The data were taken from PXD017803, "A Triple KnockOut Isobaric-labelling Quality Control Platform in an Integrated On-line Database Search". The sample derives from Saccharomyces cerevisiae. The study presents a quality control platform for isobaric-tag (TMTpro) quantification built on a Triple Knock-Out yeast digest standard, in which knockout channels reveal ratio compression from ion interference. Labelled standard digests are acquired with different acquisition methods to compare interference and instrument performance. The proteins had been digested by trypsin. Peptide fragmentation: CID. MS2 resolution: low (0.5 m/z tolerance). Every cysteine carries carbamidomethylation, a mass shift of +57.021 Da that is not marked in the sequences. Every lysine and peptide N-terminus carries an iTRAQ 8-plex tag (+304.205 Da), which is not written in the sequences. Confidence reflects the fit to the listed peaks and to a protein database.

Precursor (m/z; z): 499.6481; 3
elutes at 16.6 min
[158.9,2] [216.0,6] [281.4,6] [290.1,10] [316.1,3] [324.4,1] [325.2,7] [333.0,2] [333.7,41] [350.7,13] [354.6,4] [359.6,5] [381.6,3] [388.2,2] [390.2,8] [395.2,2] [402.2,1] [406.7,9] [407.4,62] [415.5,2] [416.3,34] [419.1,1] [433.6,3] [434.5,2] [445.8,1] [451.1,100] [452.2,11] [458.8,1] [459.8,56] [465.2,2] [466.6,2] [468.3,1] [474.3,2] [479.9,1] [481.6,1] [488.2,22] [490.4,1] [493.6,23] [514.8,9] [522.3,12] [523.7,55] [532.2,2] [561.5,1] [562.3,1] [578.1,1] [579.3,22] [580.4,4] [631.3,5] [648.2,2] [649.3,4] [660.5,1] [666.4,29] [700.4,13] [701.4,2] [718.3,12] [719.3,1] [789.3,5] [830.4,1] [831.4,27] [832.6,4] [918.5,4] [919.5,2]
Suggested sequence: INVSISQK, 99%
Chemical formula: C52[13C]14H117N17[15N]2O19
Calculated mass: 1495.9184 Da
Matched intensity: 82%
Bond coverage: 6 of 7
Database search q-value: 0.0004
Source protein: Lon protease homolog, mitochondrial (PIM1, P36775)
Protein positions: 897-904
Taxon: Saccharomyces cerevisiae
Residues the ladder does not order: I1-N2
Assignments:
290.1	y2^2
316.1	b3^2
333.7	y3^2
350.7	b4-H2O^2
359.6	b4^2
390.2	a1 or y4^2
407.4	b5-H2O^2
416.3	b5^2
433.6	y5^2
451.1	y1 or b6-H2O^2
459.8	b6^2
493.6	prec-H2O^3
514.8	b7-H2O^2
523.7	b7^2
532.2	b2
579.3	y2
580.4	y2 iso1
631.3	b3
649.3	y3-NH3
666.4	y3
700.4	b4-H2O
701.4	b4-H2O iso1
718.3	b4
719.3	b4 iso1
831.4	b5
832.6	b5 iso1
918.5	b6
919.5	b6 iso1